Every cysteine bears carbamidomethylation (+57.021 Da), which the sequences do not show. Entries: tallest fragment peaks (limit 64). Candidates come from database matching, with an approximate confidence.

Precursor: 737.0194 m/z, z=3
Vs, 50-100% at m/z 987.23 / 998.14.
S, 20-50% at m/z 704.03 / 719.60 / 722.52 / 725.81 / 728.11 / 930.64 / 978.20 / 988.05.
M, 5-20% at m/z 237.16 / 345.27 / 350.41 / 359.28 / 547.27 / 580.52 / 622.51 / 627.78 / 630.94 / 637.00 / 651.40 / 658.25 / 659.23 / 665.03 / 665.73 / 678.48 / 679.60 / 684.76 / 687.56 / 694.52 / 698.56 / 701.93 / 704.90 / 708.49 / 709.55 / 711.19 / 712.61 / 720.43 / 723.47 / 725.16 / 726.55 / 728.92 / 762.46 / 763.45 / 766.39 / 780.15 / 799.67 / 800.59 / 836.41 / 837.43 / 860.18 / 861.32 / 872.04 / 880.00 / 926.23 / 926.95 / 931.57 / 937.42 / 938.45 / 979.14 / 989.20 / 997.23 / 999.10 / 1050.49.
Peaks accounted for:
y3 +PSR: 359.28
y5 +YE: 651.40
y6 +A: 722.52
y7 +N: 836.41
y8 +T: 937.42
y9 +L: 1050.49
y15++: 880.00
y16++ +T: 930.64
y17++ +L: 987.23
b2 +VH: 237.16
b3 +L: 350.41
b10++: 580.52
b11++ +L: 637.00
b12++ +T: 687.56
b14++ +NA: 780.15
b15++ +Y: 861.32
b16++ +E: 926.23
b11-H2O++: 627.78
b12-H2O++: 678.48
y6 isotope: 723.47
y7 isotope: 837.43
y8 isotope: 938.45
Putative IDs: {"VHLTCGPEHQLTNAYEPSR": "99%"}
Modifications: only the fixed ones | Chemical formula: C94H145N29O31S | Precursor mass error: -0.8 ppm | Intensity explained: 38% | Observed mass: 2208.036 Da

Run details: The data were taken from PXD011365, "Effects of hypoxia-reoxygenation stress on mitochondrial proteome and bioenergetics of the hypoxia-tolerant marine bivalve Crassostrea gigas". The biological material was derived from Magallana gigas. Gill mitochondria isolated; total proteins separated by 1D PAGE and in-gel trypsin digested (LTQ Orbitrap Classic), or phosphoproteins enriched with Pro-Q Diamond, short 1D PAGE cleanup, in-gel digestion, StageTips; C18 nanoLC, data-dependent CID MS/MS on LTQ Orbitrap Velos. Experimental condition: material: gill mitochondria; extract: phosphoprotein-enriched mitochondrial proteins. Cleavage enzyme: trypsin. MS2 resolution: low (0.5 m/z tolerance).